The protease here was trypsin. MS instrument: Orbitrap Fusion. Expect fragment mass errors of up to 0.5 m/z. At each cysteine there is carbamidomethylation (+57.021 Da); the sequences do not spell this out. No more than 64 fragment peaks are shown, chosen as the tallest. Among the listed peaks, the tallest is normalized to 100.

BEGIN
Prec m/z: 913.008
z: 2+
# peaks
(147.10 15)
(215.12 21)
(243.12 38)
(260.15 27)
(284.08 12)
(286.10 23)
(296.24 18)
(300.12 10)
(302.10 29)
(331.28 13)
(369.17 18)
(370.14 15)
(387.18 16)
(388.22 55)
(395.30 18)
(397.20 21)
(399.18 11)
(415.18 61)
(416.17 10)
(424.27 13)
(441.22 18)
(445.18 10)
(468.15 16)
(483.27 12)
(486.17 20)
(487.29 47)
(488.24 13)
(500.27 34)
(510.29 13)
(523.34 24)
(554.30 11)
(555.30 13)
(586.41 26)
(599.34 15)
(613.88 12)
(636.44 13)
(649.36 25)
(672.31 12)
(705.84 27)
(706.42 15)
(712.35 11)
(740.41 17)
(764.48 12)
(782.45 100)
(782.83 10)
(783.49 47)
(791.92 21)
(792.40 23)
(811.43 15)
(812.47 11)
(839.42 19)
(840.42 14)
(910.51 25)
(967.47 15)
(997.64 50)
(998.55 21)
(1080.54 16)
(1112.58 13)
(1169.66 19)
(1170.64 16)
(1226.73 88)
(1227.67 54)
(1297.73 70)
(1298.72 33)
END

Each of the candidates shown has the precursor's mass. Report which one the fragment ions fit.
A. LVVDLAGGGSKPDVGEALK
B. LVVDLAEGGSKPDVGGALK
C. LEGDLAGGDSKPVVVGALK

C. Totals of matched b and y ions: 7 for A, 9 for B and 23 for C.

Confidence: confident, 99%
Annotation:
- y8, 782.45
- y13, 1226.73
- y14, 1297.73
- b4, 415.18
- y4, 388.22
- y13 isotope, 1227.67
- y10, 997.64
- y5, 487.29
- b2, 243.12
- a5, 500.27
- y14 isotope, 1298.72
- y2, 260.15
- y15++, 705.84
- y6, 586.41
- y14++, 649.36
- y9, 910.51
- y10 isotope, 998.55
- b4-H2O, 397.20
- a2, 215.12
- y17++, 791.92
- y12, 1169.66
- a4, 387.18
- y12 isotope, 1170.64
- y1, 147.10
- b6, 599.34
- b5-H2O, 510.29
- y3, 331.28
- y11, 1112.58
- y5 isotope, 488.24
- y13++, 613.88
- y8-H2O, 764.48
- b4 isotope, 416.17
- b3, 300.12